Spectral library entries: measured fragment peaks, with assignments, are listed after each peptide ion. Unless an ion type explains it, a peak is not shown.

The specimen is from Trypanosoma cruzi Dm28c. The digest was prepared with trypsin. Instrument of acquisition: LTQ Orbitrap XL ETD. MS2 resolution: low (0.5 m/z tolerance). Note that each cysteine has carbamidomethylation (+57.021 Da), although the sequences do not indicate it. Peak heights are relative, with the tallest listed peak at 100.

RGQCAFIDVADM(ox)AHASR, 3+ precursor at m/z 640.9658
333.26	26	y3
360.85	16	b6^2+
402.34	20	y7^2+
437.91	15	y8^2+
470.32	55	y4
471.35	24	y4 iso1
474.69	21	b8^2+
487.37	40	y9^2+
541.36	58	y5
542.30	20	y5 iso1
570.18	20	y15^3+
573.20	49	b5
574.22	16	b5 iso1
688.30	23	y6
720.30	97	b6
721.33	38	b6 iso1
794.73	24	b14^2+
803.37	46	y7
804.37	23	y7 iso1
830.65	26	b15^2+
833.32	41	b7
834.40	23	b7 iso1
874.29	70	y8 or b16^2+
948.41	100	b8
949.40	43	b8 iso1
1047.50	21	b9
1088.51	18	y10
Conf.: 99%

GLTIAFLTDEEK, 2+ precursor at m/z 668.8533
254.16	8	b3-18
272.10	9	b3
276.17	5	y2
367.27	18	b4-18
368.28	4	b4-18 iso1
385.29	5	b4
387.17	5	y3-18
405.26	6	y3
428.25	6	a5
438.29	32	b5-18
439.36	7	b5-18 iso1
456.31	14	b5
457.38	4	b5 iso1
520.24	48	y4
521.29	7	y4 iso1
574.98	26	y10-18^2+
583.96	9	y10^2+
585.32	28	b6-18
586.36	7	b6-18 iso1
603.34	20	b6
604.45	4	b6 iso1
621.28	67	y5
622.29	16	y5 iso1
698.43	29	b7-18
699.46	9	b7-18 iso1
716.34	22	b7 or y6-18
734.33	56	y6
735.35	16	y6 iso1
799.49	15	b8-18
800.54	8	b8-18 iso1
817.42	19	b8
818.53	11	b8 iso1
863.49	10	y7-18
881.41	100	y7
882.38	43	y7 iso1
932.54	6	b9
934.43	9	y8-18
952.42	91	y8
953.45	42	y8 iso1
1061.59	3	b10
1065.59	13	y9
1066.56	10	y9 iso1
1166.55	7	y10
1167.64	4	y10 iso1
1190.60	5	b11
1191.57	4	b11 iso1
Conf.: 99%

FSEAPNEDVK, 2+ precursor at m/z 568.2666
207.07	8	a2
217.05	7	b2-18
235.03	14	b2
246.11	7	y2
346.15	13	b3-18
351.28	8	y6^2+
364.22	9	b3
417.19	15	b4-18
435.23	22	b4
436.25	6	b4 iso1
494.64	8	y9^2+
532.24	13	b5
701.35	100	y6
702.32	30	y6 iso1
772.42	41	y7
773.41	12	y7 iso1
883.43	5	y8-18
890.32	8	b8
901.41	32	y8
902.43	12	y8 iso1
988.40	9	y9
989.46	9	b9
Conf.: 99%

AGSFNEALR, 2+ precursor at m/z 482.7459
175.07	6	y1
216.14	3	b3
288.20	11	y2
359.28	25	y3
360.28	4	y3 iso1
363.23	3	b4
409.87	100	y7-18^2+
418.64	17	y7^2+
447.29	13	y8^2+
488.29	25	y4
489.31	6	y4 iso1
589.22	9	b6-17
590.30	3	b6-17 iso1
602.36	47	y5
603.36	15	y5 iso1
660.29	4	b7-17
749.34	12	y6
750.44	7	y6 iso1
790.34	5	b8
836.48	6	y7
Conf.: 99%

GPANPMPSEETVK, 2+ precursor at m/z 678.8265
226.13	3	b3
323.18	9	b4-17
340.26	19	b4
420.26	15	b5-17
421.16	3	b5-17 iso1
476.40	5	y4
509.38	11	y9^2+
551.29	18	b6-17
552.29	8	b6-17 iso1
566.57	9	y10^2+
568.40	13	b6
569.34	4	b6 iso1
650.34	9	y12^2+
692.37	5	y6
752.46	4	b8
789.39	80	y7
790.37	30	y7 iso1
920.42	7	y8
1017.51	100	y9
1018.45	39	y9 iso1
1111.51	4	b11
1131.56	7	y10
1132.67	4	y10 iso1
1202.54	4	y11
Conf.: 99%

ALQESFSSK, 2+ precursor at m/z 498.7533
157.08	12	a2
313.26	10	b3
321.26	16	y3
397.89	73	y7-18^2+
406.84	100	y7^2+
424.31	4	b4-18
442.32	12	b4
454.36	16	y8-18^2+
463.33	28	y8^2+
468.40	22	y4
469.53	5	y4 iso1
555.33	30	y5
556.34	8	y5 iso1
676.32	4	b6
684.36	65	y6
685.36	19	y6 iso1
745.47	6	b7-18
795.38	13	y7-17
796.36	4	y7-17 iso1
812.39	71	y7
813.39	26	y7 iso1
Conf.: 99%